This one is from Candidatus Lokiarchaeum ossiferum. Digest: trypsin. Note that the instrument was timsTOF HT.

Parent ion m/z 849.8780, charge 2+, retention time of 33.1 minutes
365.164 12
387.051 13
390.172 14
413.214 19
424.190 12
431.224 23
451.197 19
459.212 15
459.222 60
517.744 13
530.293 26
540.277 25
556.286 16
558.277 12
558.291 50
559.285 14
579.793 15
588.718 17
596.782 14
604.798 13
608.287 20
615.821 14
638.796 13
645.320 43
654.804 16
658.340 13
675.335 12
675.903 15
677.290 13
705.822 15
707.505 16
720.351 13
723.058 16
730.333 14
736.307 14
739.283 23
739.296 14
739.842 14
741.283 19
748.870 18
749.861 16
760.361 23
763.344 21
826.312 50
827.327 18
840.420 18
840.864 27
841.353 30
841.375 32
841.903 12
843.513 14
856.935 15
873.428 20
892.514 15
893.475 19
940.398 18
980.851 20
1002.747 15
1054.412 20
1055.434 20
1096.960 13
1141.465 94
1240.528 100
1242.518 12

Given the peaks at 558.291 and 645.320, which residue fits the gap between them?
Observed 87.029, residue mass 87.032, matched to serine (S).

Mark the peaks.
431.224 is a6, 451.197 is y4, 459.222 is b6, 530.293 is a7, 540.277 is b7-H2O, 558.291 is b7, 645.320 is b8, 705.822 is y13²⁺, 739.283 is y6, 760.361 is b9, 826.312 is y7, 840.864 is precursor-H2O²⁺, 841.353 is precursor-NH3²⁺, 873.428 is b10, 1054.412 is y9, 1141.465 is y10, 1240.528 is y11

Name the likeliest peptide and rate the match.
SSGGGIVSDLSC[+57.0215]QSC[+57.0215]GK
Probability correct: 99%
Also possible: nothing close

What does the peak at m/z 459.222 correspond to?
The signal at m/z 459.222 corresponds to b6, namely the first 6 residues (SSGGGI), charge 1+.